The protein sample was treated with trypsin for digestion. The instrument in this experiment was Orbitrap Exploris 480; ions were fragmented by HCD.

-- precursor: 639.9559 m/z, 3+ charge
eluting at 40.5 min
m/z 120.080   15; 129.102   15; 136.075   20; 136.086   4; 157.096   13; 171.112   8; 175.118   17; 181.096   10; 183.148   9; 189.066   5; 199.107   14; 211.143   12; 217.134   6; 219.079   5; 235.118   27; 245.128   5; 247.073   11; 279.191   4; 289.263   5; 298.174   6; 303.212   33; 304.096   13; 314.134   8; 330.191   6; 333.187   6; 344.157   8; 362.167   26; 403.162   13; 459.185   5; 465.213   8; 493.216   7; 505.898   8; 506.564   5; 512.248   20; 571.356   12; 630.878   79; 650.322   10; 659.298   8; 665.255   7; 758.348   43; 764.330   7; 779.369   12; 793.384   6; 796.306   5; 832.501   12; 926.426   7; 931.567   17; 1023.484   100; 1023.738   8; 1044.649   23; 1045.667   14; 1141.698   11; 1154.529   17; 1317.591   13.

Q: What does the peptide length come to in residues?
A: 16 residues.

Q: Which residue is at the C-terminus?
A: Residue: arginine (R).

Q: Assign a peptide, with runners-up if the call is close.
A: VGMDPTYMPFEMTDKR
Match confidence: almost certain
Alternative assignments: none

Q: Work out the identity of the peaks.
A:
175.12  y1
303.21  y2
650.32  y5
779.37  y6
926.43  y7
1023.48  y8
512.25  y8++
1154.53  y9
1317.59  y10
659.30  y10++
758.35  y12++
157.10  b2
403.16  b4
764.33  b7
129.10  a2
171.11  internal PT-CO
181.10  internal PT-H2O
189.07  internal GM
199.11  internal PT
217.13  internal PF-CO
219.08  internal MD-CO
245.13  internal PF
247.07  internal MD
304.10  internal GMD
314.13  internal DPT
344.16  internal PTY-H2O
362.17  internal PTY
120.08  immonium F
136.08  immonium Y